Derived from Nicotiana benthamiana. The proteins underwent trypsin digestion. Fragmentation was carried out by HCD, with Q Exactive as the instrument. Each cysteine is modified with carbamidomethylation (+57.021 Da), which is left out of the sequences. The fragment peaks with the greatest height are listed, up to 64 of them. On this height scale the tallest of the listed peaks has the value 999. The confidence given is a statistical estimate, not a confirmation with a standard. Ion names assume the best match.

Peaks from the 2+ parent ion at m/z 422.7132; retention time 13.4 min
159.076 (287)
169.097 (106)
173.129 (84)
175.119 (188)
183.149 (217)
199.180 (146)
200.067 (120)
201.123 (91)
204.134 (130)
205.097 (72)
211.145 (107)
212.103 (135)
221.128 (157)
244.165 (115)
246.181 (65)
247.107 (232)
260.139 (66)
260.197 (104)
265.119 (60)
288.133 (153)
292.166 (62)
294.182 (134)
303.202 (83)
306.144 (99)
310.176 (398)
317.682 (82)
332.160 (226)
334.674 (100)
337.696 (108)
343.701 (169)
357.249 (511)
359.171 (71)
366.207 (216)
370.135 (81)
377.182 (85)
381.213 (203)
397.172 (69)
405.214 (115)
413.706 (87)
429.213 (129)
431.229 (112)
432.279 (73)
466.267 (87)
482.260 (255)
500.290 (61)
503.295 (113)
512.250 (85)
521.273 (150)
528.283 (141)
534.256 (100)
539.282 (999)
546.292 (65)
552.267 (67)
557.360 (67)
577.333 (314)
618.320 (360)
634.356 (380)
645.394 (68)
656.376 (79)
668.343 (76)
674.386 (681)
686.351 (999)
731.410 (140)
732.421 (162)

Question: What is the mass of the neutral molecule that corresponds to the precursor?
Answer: Neutral mass: 843.412 Da; formula: (m/z − 1.00728) × 2.

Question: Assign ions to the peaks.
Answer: 310.18 = y2+ +YK | 381.21 = y3+ +A | 482.26 = y4+ +T | 539.28 = y5+ +G | 686.35 = y6+ +F | 159.08 = b2+ +GT | 306.14 = b3+ +F | 292.17 = y2-H2O+ | 521.27 = y5-H2O+ | 668.34 = y6-H2O+ | 334.67 = y6-H2O++ | 288.13 = b3-H2O+ | 413.71 = precursor-H2O++ | 377.18 = int FGTA

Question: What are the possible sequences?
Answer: GTFGTAYK
Chance of being right: 0.99
Could also be: none

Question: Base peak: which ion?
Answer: It is y6+ at m/z 686.351: the last 6 residues (FGTAYK), charge 1+.

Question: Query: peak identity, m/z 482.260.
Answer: Peak m/z 482.260 -> y4+: the last 4 residues (TAYK), charge 1+.

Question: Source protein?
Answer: Probable inactive receptor kinase At1g48480 (LOC104228089, A0A1U7WJG2, Nicotiana sylvestris), residues 407 to 414 (shared; other genes: 8).

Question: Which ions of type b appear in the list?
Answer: b2 and b3.